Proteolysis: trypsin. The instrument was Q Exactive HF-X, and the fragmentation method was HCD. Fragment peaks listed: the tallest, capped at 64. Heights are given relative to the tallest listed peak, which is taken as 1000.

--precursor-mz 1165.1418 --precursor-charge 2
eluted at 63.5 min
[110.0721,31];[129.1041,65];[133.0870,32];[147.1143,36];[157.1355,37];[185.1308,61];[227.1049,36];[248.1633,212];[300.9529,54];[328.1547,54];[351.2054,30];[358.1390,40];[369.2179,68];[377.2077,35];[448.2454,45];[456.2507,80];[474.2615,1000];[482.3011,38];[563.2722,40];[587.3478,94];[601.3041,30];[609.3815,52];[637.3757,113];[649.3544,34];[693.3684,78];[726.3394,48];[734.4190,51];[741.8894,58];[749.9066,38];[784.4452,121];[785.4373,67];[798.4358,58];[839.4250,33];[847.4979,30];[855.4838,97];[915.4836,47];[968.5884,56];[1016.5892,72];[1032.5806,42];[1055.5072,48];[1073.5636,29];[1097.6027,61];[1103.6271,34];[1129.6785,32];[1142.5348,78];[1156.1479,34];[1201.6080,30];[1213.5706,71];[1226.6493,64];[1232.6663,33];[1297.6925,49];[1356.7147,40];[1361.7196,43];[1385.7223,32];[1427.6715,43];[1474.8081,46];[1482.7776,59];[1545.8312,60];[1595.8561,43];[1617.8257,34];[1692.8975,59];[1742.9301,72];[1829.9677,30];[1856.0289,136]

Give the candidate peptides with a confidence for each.
AITTLHFALEEAGQLFIPETK
P(correct): 99%
Other possibilities: none

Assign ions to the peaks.
474.2615 = y4 | 248.1633 = y2 | 1856.0289 = b17 | 784.4452 = b7 | 637.3757 = b6 | 855.4838 = b8 | 587.3478 = y5 | 456.2507 = y4-H2O | 1742.9301 = b16 | 369.2179 = b4-H2O | 129.1041 = y1-H2O | 1226.6493 = b11 | 1097.6027 = b10 | 185.1308 = b2 | 1545.8312 = y14 | 1692.8975 = y15 | 1482.7776 = b14 | 798.4358 = b15^2 | 741.8894 = b14^2 | 328.1547 = int PET | 609.3815 = a6 | 734.4190 = y6 | 1297.6925 = b12 | 915.4836 = y16^2 | 1474.8081 = y13 | 1595.8561 = b15 | 1361.7196 = y12 | 1032.5806 = y9 | 482.3011 = b5-H2O | 157.1355 = a2 | 227.1049 = int PE | 147.1143 = y1 | 377.2077 = y3 | 649.3544 = b12^2 | 1103.6271 = y10 | 1156.1479 = precursor-H2O^2 | 1232.6663 = y11 | 110.0721 = immonium H | 847.4979 = y7 | 1829.9677 = y16

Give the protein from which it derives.
2,3-bisphosphoglycerate-dependent phosphoglycerate mutase (gpmA, A0A9Q3SWX6, Leuconostoc gasicomitatum), residues 61 to 81.

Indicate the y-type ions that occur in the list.
y1, y2, y3, y4, y5, y6, y7, y9, y10, y11, y12, y13, y14, y15 and y16.

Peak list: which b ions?
b2, b6, b7, b8, b10, b11, b12, b14, b15, b16 and b17.

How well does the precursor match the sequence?
Expected m/z 1165.1256; deviation +13.9 ppm.